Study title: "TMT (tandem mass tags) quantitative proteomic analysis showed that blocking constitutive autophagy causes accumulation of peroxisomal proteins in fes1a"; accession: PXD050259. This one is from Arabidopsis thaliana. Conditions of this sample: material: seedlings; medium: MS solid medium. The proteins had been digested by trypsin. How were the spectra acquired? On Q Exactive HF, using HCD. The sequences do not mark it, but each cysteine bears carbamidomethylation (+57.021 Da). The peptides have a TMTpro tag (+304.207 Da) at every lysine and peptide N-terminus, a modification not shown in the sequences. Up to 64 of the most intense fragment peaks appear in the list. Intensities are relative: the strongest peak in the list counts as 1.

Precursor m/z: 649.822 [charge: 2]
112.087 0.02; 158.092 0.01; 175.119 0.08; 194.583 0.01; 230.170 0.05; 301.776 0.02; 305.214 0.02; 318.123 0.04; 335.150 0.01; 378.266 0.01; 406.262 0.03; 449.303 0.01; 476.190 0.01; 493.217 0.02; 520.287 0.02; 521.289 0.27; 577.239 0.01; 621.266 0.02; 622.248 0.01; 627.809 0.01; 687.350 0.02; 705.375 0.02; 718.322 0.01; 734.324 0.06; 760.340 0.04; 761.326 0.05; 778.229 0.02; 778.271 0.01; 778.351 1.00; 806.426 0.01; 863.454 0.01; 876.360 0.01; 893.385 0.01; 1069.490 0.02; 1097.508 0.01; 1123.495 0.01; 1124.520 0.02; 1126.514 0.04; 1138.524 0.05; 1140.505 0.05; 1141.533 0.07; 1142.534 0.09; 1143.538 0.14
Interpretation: TDPSTGTCR
How sure: 99%
Chemical formula: C45[13C]7H88N14[15N]2O20S
Protein: Glucan endo-1,3-beta-glucosidase 6 (At5g58090, Q93Z08)
Taxon: Arabidopsis thaliana
Measured neutral mass: 1297.629 Da
Order not fixed by the main ion series: P3-S4
Fragment ions: 778.35 y7, 521.29 b2, 175.12 y1, 761.33 y7-NH3, 760.34 y7-H2O, 318.12 y2-NH3, 406.26 b1, 305.21 cleaved tag, 112.09 imm R-NH3, 493.22 y4, 1124.52 b8, 705.38 b4, 158.09 y1-NH3, 893.39 y8, 876.36 y8-NH3, 476.19 y4-NH3, 806.43 b5, 378.27 a1, 335.15 y2, 577.24 y5-NH3, 863.45 b6